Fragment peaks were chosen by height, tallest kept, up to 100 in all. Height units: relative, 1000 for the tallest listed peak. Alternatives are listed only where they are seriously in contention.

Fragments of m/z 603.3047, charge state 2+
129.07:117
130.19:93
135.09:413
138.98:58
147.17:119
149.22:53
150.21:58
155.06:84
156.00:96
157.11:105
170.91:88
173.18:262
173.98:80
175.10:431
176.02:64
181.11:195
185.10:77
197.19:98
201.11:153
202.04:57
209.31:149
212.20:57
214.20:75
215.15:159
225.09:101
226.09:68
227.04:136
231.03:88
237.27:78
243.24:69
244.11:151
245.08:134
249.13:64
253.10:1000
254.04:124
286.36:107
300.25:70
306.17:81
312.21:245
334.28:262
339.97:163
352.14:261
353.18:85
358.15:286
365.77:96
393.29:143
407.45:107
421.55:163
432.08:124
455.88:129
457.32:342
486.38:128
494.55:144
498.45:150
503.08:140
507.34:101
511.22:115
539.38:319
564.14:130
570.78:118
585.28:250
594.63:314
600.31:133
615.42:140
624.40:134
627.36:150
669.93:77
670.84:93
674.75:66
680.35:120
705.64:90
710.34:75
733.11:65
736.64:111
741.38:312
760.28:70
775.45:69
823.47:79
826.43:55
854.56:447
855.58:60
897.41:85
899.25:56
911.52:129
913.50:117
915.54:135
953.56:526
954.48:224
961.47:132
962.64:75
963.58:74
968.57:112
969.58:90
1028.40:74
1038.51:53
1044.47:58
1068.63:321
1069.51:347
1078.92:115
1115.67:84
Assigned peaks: 175.10 y1 +R | 312.21 y2 +H | 498.45 y4 +SV | 627.36 y5 +E | 741.38 y6 +N | 854.56 y7 +L | 953.56 y8 +V | 1068.63 y9 +D | 253.10 b2 +HD | 352.14 b3 +V | 157.11 y1-H2O | 393.29 y3-H2O | 334.28 b3-H2O | 225.09 a2 | 594.63 precursor-H2O++ | 353.18 b3 isotope | 855.58 y7 isotope | 954.48 y8 isotope
Peptide: HDVLNESVHR
Match confidence: 99%
Modified residues: none
Calculated monoisotopic mass: 1204.5949 Da
Matched intensity: 35%
Bond coverage: 8 of 9

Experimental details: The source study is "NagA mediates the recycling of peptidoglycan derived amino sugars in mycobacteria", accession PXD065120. The sample was taken from Mycolicibacterium smegmatis. Sample conditions: material: whole cells; medium: Middlebrook 7H9; time: mid-exponential phase (OD600 0.8); genotype: wild type. The protein sample was treated with trypsin for digestion. The instrument in this experiment was Orbitrap Fusion. MS2 resolution: low (0.5 m/z tolerance).